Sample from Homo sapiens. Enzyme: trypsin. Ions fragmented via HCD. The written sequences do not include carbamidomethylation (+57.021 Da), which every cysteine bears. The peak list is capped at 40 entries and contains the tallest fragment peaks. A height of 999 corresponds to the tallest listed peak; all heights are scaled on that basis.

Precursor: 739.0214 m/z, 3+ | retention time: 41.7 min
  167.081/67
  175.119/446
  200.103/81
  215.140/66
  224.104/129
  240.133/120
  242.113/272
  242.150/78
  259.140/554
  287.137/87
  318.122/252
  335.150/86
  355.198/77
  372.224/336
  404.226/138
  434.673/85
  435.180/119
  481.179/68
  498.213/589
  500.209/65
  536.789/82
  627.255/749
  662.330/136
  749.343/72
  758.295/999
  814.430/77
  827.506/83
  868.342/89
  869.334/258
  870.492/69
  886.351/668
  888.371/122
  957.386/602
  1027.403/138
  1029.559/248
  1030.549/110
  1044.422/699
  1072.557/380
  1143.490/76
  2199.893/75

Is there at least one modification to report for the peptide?
Yes, carbamylation on the N-terminus.

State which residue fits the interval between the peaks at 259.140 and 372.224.
A residue mass of 113.084, that of leucine or isoleucine (L/I), matches the observed gap of 113.084.

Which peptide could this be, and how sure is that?
[Carbamyl]-SKIQKLESDVSAQMEYCR (prob. 0.98)

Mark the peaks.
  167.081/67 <?>
  175.119/446 <y1>
  200.103/81 <int(AQ)>
  215.140/66 <?>
  224.104/129 <?>
  240.133/120 <?>
  242.113/272 <b2-NH3>
  242.150/78 <int(IQ)>
  259.140/554 <b2>
  287.137/87 <?>
  318.122/252 <y2-NH3>
  335.150/86 <y2>
  355.198/77 <b3-NH3>
  372.224/336 <b3>
  404.226/138 <?>
  434.673/85 <y6-H2O++>
  435.180/119 <?>
  481.179/68 <y3-NH3>
  498.213/589 <y3>
  500.209/65 <?>
  536.789/82 <b9++>
  627.255/749 <y4>
  662.330/136 <?>
  749.343/72 <?>
  758.295/999 <y5>
  814.430/77 <?>
  827.506/83 <?>
  868.342/89 <y6-H2O>
  869.334/258 <y6-NH3>
  870.492/69 <?>
  886.351/668 <y6>
  888.371/122 <?>
  957.386/602 <y7>
  1027.403/138 <y8-NH3>
  1029.559/248 <?>
  1030.549/110 <?>
  1044.422/699 <y8>
  1072.557/380 <b9>
  1143.490/76 <y9>
  2199.893/75 <?>

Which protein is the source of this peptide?
Fibrinogen beta chain (FGB, P02675), residues 207 to 224.

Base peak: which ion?
The ion y5 accounts for m/z 758.295: the last 5 residues (MEYCR), charge 1+.